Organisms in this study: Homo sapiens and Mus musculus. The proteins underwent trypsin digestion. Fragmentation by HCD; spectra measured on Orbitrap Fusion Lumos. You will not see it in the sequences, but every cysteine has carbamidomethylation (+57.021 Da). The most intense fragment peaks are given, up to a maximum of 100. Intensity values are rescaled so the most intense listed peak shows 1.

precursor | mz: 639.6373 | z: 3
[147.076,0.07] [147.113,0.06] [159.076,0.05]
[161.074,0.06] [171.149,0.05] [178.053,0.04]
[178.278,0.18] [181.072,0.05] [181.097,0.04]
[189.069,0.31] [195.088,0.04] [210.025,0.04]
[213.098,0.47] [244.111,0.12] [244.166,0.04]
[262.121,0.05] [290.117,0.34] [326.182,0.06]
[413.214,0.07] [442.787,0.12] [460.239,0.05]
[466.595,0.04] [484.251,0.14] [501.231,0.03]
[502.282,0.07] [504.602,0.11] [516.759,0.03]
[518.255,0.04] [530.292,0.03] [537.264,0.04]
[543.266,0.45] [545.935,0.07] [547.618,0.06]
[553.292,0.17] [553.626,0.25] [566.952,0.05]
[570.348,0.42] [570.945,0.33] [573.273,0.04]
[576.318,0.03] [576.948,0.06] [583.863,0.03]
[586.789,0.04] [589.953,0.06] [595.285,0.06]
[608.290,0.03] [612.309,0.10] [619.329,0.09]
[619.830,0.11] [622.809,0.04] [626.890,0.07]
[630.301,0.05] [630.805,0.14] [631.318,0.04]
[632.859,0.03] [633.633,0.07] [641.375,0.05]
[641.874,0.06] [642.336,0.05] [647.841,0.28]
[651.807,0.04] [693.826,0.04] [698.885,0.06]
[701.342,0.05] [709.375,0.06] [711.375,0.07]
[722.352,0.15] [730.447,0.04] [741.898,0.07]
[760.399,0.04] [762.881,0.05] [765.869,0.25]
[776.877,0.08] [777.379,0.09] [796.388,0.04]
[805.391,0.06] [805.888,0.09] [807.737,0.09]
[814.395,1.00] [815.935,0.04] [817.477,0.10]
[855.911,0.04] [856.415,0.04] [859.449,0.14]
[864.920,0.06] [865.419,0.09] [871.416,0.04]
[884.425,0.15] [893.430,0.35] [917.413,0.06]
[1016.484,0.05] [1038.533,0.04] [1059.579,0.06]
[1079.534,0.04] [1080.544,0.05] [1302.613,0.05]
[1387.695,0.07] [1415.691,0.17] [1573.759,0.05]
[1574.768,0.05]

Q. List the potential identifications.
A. MGTPSCSRLSEVQASLHG (0.99)

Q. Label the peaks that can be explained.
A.
- 161.074: a2
- 189.069: b2
- 195.088: y2-H2O
- 213.098: y2
- 262.121: a3
- 290.117: b3
- 326.182: y3
- 413.214: y4
- 484.251: y5
- 543.266: y15+++
- 576.948: y16+++
- 595.285: y6-NH3
- 612.309: y6
- 633.633: precursor-H2O+++
- 642.336: y12++
- 701.342: int. PSCSRL
- 711.375: y7
- 722.352: y13++
- 765.869: y14++
- 805.391: y15-H2O++
- 805.888: y15-NH3++
- 814.395: y15++
- 855.911: y16-H2O++
- 856.415: y16-H2O++ isotope
- 864.920: y16++
- 865.419: y16++ isotope
- 884.425: y17-H2O++
- 893.430: y17++